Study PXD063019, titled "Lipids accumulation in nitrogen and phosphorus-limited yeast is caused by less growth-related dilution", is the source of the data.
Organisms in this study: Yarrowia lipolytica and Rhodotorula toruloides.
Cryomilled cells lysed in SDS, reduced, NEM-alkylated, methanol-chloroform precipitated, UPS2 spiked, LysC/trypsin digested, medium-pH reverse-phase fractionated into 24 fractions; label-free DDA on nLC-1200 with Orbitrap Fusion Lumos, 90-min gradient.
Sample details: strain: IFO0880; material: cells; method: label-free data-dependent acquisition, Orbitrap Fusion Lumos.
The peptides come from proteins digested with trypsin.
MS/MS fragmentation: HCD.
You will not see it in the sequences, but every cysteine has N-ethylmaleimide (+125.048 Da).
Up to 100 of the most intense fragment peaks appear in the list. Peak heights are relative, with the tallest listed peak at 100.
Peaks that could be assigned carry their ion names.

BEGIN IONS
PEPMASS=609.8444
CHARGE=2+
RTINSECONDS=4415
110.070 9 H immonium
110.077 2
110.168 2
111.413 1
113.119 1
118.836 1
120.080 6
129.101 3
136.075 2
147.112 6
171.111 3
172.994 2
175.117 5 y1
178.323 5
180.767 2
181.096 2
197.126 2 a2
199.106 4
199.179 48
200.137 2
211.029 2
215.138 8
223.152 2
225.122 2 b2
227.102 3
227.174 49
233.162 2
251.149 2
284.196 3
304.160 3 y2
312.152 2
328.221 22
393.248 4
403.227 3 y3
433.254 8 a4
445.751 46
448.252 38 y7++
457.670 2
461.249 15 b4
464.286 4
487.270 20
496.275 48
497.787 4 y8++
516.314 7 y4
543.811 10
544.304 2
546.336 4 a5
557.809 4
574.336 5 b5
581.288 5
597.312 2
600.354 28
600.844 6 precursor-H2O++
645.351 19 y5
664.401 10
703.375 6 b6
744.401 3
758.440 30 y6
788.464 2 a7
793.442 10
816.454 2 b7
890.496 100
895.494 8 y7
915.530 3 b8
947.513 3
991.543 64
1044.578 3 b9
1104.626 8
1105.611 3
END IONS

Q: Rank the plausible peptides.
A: [Gln->pyro-Glu]-QLVHLELVER 99%
Probably co-isolated: ILTPESLAFVK [z=2] - y1 at 147.112, b2 at 227.174, b3 at 328.221, y3 at 393.248, y4 at 464.286, y6 at 664.401, y7 at 793.442, y8 at 890.496, y9 at 991.543, y10 at 1104.626